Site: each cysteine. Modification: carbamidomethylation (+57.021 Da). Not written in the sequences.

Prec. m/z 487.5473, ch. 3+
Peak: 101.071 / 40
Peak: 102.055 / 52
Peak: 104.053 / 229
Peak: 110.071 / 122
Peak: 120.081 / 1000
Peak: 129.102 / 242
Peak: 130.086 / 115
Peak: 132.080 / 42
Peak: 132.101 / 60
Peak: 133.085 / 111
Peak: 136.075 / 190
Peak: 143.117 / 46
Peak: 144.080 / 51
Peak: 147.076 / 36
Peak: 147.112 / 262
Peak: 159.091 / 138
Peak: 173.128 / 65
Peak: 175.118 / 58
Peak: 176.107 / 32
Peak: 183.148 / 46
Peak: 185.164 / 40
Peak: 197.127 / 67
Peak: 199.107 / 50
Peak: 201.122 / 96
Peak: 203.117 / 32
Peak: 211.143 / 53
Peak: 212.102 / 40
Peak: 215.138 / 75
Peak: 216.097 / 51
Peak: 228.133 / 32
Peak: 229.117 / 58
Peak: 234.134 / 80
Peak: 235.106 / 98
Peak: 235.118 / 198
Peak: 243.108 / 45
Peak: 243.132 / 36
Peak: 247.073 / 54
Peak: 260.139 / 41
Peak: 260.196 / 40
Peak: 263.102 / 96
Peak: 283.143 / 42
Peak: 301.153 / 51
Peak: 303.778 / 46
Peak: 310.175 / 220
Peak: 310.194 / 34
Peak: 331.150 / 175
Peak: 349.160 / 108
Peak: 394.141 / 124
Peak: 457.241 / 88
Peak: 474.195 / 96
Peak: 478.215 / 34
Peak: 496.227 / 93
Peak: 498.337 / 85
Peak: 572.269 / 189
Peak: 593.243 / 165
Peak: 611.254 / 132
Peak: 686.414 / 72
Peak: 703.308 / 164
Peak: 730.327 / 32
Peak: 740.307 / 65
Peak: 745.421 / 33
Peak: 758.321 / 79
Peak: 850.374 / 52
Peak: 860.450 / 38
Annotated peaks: y1 (147.112) | y2 (310.175) | y3 (457.241) | y4 (572.269) | y5 (703.308) | y6 (850.374) | b2 (235.118) | b3 (349.160) | b4 (496.227) | b5 (611.254) | b6 (758.321) | y1-H2O (129.102) | y1-NH3 (130.086) | y2-NH3++ (147.076) | y7-H2O++ (474.195) | b3-H2O (331.150) | b4-H2O (478.215) | b5-H2O (593.243) | b6-H2O (740.307) | a6 (730.327) | int. PN (212.102) | int. FD-CO (235.106) | int. MD (247.073) | int. FD (263.102) | int. DFM (394.141) | M immonium (104.053) | H immonium (110.071) | F immonium (120.081) | Y immonium (136.075)
Likeliest peptide: HPNFDFMDFYK
Estimated confidence: firm
Runners-up: none
Calculated monoisotopic mass: 1459.6231 Da; Intensity explained: 70%; Protein match: Alanine--glyoxylate aminotransferase (LOC116301113, A0A6P8IH56); Measured neutral mass: 1459.620 Da; Stretches of unproven order: H1-P2

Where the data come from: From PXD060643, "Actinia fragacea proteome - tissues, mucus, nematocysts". Material from Actinia fragacea was analysed. The sample: extract: SDT buffer protein extract, trypsin digest. The protein sample was treated with trypsin for digestion. These are HCD spectra acquired on Q Exactive HF.